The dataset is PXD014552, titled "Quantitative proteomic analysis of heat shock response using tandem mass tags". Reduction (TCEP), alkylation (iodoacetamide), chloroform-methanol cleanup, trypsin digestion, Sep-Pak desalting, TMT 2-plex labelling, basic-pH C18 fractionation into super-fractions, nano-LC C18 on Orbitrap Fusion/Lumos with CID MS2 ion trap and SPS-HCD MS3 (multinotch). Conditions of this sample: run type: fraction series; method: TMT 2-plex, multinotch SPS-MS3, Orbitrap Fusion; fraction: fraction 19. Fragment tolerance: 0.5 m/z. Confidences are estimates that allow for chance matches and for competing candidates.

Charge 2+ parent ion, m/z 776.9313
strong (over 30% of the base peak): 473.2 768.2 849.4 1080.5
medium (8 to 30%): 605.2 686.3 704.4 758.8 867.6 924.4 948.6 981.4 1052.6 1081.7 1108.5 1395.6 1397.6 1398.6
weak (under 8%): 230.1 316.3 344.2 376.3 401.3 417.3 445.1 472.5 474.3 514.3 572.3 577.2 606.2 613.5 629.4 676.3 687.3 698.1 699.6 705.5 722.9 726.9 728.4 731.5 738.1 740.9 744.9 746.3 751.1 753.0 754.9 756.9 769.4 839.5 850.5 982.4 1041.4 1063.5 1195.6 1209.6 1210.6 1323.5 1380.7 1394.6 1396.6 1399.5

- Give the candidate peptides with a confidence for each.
  [TMT6plex]-NTC[Carbamidomethyl]VYGGVPK[TMT6plex] - 0.99

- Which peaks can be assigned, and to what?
  473.2 → y2
1080.5 → b8
768.2 → prec-18(2+)
849.4 → y6
686.3 → y5 or b4-18
981.4 → b7
704.4 → b4
605.2 → b3
948.6 → y7
924.4 → b6
1108.5 → y8
629.4 → y4
676.3 → a4
1209.6 → y9
474.3 → y2 13C
344.2 → b1
376.3 → y1
445.1 → b2
572.3 → y3
577.2 → a3
850.5 → y6 13C
316.3 → a1
417.3 → a2
982.4 → b7 13C
1063.5 → b8-17
1210.6 → y9 13C
606.2 → b3 13C
705.5 → b4 13C